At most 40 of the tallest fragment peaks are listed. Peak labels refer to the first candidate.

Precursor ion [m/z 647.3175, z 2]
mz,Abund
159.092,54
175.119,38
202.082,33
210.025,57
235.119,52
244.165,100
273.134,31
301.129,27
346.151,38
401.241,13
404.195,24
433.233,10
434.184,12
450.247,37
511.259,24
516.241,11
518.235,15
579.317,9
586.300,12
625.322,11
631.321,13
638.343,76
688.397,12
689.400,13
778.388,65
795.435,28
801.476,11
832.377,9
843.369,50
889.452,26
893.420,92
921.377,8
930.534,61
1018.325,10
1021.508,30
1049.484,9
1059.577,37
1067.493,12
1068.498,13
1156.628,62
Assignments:
244.165  y2 +PK
404.195  y3 +C(+57.02)
518.235  y4 +N
631.321  y5 +L
778.388  y6 +F
893.420  y7 +D
1021.508  y8 +K
511.259  y8²⁺
202.082  b2 +NS
516.241  b5 +AKD
Potential peptides:
1. NSAKDFLNC(+57.02)PK [99%]
Modifications: carbamidomethylation on C9 | Monoisotopic mass: 1292.6183 Da | Precursor mass error: +1.6 ppm | Bond coverage: 8 of 10 | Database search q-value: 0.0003 | Protein: Proteoglycan 4 isoform X1 (LOC106584136, A0A1S3PA95) | Residues: 738-748 | Protein's organism: Salmo salar | Observed mass: 1292.620 Da | Residues whose order the peaks leave open: N1-S2, P10-K11

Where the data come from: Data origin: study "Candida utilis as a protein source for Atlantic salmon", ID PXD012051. Organism: Salmo salar. Sample conditions: material: blood plasma. Proteins were subjected to digestion with trypsin. The instrument was Q Exactive.